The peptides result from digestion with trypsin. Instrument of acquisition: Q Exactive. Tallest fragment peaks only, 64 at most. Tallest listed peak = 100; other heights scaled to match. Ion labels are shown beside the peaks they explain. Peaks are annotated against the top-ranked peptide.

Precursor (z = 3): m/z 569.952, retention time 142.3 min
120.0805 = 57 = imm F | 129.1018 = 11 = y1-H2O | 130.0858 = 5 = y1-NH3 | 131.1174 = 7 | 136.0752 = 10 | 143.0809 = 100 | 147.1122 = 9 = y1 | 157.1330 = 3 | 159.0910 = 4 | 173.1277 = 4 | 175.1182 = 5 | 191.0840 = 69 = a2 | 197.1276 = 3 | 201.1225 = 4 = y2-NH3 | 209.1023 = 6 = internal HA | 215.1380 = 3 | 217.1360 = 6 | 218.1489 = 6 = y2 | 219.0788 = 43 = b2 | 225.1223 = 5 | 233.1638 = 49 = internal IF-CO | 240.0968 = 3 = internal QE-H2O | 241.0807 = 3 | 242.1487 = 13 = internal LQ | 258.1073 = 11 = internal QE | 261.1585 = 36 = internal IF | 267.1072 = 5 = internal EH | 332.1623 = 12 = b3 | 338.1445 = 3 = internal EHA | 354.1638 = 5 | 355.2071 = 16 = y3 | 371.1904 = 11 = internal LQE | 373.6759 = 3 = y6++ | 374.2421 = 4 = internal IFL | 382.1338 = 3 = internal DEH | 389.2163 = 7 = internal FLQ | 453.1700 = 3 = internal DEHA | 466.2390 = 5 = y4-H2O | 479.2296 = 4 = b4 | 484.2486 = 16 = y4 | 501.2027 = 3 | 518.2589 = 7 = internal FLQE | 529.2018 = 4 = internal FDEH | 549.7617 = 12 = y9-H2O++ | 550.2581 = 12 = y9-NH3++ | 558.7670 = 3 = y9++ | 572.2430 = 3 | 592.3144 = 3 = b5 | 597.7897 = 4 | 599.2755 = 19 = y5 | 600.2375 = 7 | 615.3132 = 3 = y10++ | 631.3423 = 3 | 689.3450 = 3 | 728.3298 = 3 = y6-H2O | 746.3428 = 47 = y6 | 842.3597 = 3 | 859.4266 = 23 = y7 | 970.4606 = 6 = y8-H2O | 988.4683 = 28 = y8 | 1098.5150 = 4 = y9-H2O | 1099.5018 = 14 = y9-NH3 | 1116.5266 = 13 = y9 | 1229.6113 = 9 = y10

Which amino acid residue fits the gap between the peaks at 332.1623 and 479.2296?
It works out to 147.0673, which fits phenylalanine (F) (residue mass 147.0684).

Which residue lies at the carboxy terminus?
Lysine (K)

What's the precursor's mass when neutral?
Evaluating 3 × (m/z − 1.00728) gives 1706.834 Da.

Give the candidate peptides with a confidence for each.
#1 SMIFLQEIFDEHAK, probability 0.99

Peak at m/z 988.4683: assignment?
The ion at m/z 988.4683 is y8, corresponding to the last 8 residues (EIFDEHAK), charge 1+.